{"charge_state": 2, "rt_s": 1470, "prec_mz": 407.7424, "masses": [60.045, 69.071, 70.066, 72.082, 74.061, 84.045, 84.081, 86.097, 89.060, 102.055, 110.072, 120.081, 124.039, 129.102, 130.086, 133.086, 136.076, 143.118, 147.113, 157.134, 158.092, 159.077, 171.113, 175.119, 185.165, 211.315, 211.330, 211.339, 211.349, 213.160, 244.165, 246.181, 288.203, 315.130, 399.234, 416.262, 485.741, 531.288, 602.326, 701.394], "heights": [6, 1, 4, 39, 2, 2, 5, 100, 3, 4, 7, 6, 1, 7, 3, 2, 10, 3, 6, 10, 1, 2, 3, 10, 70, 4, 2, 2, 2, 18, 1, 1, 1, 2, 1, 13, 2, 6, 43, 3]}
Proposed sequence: LVADQIR
Est. probability: 50%
Next best: LVADQLR [50%]
Leucine and isoleucine cannot be told apart here.
Peaks accounted for, taking the likeliest candidate: y1 = 175.119 | y2 = 288.203 | y3 = 416.262 | y4 = 531.288 | y5 = 602.326 | y6 = 701.394 | b2 = 213.160 | y1-NH3 = 158.092 | a2 = 185.165 | parent-NH3²⁺ = 399.234 | int. VA-CO = 143.118 | int. VA = 171.113 | int. ADQ = 315.130 | imm V = 72.082 | imm Q-NH3 = 84.045 | imm L/I = 86.097

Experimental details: Sampled organism(s): Cupriavidus necator H16. The study asks how the chemolithoautotroph Cupriavidus necator H16 allocates its proteome across growth conditions. Cells were grown in chemostats limited by fructose, formate, succinate or ammonium, with the dilution (growth) rate raised stepwise from 0.05 to 0.25 per hour. Steady-state proteomes were quantified label-free and used to constrain a resource balance analysis model. Sample details: strain: H16 (DSM 428); genome: GCA_000009285.2; material: whole cells; setting: chemostat steady state; medium: minimal medium, ammonium limitation (fructose carbon source); dilution rate: 0.20 per hour. The peptides come from proteins digested with trypsin. The measurements used Q Exactive HF as the mass spectrometer and HCD for fragmentation.